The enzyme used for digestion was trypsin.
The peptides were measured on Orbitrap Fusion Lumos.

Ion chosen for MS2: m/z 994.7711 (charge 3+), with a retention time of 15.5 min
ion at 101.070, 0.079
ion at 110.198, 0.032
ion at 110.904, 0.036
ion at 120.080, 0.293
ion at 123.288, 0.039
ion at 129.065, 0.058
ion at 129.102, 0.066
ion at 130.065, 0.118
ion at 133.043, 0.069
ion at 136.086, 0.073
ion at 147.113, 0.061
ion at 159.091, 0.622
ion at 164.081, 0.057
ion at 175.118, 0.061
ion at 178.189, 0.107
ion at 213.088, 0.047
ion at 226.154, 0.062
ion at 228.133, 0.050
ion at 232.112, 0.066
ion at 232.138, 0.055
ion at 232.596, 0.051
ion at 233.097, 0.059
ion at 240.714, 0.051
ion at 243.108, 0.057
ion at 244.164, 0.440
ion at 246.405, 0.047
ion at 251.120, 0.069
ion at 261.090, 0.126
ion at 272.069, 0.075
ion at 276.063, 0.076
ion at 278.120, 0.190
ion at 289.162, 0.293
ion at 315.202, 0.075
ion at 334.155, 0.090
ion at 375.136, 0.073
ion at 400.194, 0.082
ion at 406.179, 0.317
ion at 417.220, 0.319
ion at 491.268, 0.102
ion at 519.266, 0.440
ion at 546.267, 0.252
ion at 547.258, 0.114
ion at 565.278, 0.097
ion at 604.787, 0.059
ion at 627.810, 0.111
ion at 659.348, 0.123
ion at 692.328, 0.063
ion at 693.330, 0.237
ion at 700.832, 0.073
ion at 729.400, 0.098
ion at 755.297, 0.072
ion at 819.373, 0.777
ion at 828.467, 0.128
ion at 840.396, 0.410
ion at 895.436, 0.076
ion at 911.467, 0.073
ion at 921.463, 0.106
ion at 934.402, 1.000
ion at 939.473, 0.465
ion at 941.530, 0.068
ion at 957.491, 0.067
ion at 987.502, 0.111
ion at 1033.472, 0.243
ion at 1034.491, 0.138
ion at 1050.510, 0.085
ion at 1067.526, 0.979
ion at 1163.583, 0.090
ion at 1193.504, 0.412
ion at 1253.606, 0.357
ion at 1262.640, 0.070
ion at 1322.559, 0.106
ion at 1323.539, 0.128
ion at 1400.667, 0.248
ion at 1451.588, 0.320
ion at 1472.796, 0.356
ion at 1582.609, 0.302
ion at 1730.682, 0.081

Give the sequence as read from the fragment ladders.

A precursor at m/z 994.7711 with charge 3+ means a neutral mass of 2981.291 Da.

y fragments, read from the C-terminus, starting with one water and one proton (19.018):
y1 175.118: +156.100 = R
y2 232.138: +57.020 = G
y3 289.162: +57.024 = G
y4 417.220: +128.058 = Q
y5 546.267: +129.047 = E
y6 659.348: +113.081 = L/I
y7 819.373: +160.025 = C(+57.02)
y8 934.402: +115.029 = D
y9 1033.472: +99.070 = V
y10 1193.504: +160.032 = C(+57.02)
y11 1322.559: +129.055 = E
y12 1451.588: +129.029 = E
y13 1582.609: +131.021 = M
MH+ - last y ion: 1399.69 = an unassigned stretch

For the b series, read from the N-terminus and start from a proton (1.007):
b(n) 565.278: +564.271 = an unassigned stretch
b(n) 693.330: +128.052 = Q
b(n) 840.396: +147.066 = F
b(n) 939.473: +99.077 = V
b(n) 1067.526: +128.053 = Q
b(n) 1253.606: +186.080 = W
b(n) 1400.667: +147.061 = F

So far the sequence reads <gap 564.271>QFVQWFMEEC(+57.02)VDC(+57.02)LEQGGR, with masses in place of the unread parts. L = Leu or Ile.

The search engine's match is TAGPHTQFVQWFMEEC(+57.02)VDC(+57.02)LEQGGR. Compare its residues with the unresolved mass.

TAGPHT accounts for the 564.271 gap (calc. 564.266).
Calculated mass 2981.289 Da; observed 2981.291 Da.

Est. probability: 0.99
Identified fragments: 175.12 y1+, 232.14 y2+, 289.16 y3+, 417.22 y4+, 546.27 y5+, 659.35 y6+, 819.37 y7+, 934.40 y8+, 1033.47 y9+, 1193.50 y10+, 1322.56 y11+, 1451.59 y12+, 1582.61 y13+, 565.28 b6+, 693.33 b7+, 840.40 b8+, 939.47 b9+, 1067.53 b10+, 1253.61 b11+, 1400.67 b12+, 700.83 b12++, 400.19 y4-NH3+, 547.26 b6-H2O+, 921.46 b9-H2O+, 1050.51 b10-NH3+, 692.33 b12-NH3++, 911.47 a9+, 129.07 int. AG, 228.13 int. VQ, 233.10 int. ME-CO, 243.11 int. QGG, 261.09 int. ME, 276.06 int. DC(+57.02), 334.16 int. WF, 101.07 Q immonium, 120.08 F immonium, 133.04 C(cam) immonium, 159.09 W immonium